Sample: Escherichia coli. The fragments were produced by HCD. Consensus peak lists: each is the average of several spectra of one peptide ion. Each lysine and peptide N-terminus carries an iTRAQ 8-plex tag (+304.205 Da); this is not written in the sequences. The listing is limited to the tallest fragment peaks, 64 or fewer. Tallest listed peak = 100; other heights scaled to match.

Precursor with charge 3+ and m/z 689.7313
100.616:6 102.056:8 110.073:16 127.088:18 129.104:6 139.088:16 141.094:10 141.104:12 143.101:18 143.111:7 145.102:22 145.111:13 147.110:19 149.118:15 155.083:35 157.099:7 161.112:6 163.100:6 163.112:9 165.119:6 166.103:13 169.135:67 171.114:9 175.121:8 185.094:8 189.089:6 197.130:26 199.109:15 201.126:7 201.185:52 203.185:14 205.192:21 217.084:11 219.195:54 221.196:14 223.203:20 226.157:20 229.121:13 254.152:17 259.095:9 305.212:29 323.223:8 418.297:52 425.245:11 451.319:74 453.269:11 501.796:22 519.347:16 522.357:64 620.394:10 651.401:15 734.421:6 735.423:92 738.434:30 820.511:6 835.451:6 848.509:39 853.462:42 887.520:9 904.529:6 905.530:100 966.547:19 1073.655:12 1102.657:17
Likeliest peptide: LTTDIGPVIDSEAK
Probability: 99%
Elemental formula: C77[13C]14H155N21[15N]2O30
Matched intensity: 61%
Species: Escherichia coli
Residues the ladder does not order: P7-V8
Matched peaks:
ion	m/z
immonium E	102.056
internal GP-CO	127.088
internal GP	155.083
internal PV-CO	169.135
internal IG	171.114
internal TD-CO	189.089
internal PV	197.130
internal DI-CO	201.126
internal TD	217.084
internal DI	229.121
internal GPV	254.152
intact tag	305.212
b1	418.297
internal PVID	425.245
y1	451.319
b2	519.347
y2	522.357
b3	620.394
y3	651.401
b4	735.423
y4	738.434
a5	820.511
y5-H2O	835.451
b5	848.509
y5	853.462
b6-H2O	887.520
b6	905.530
y6	966.547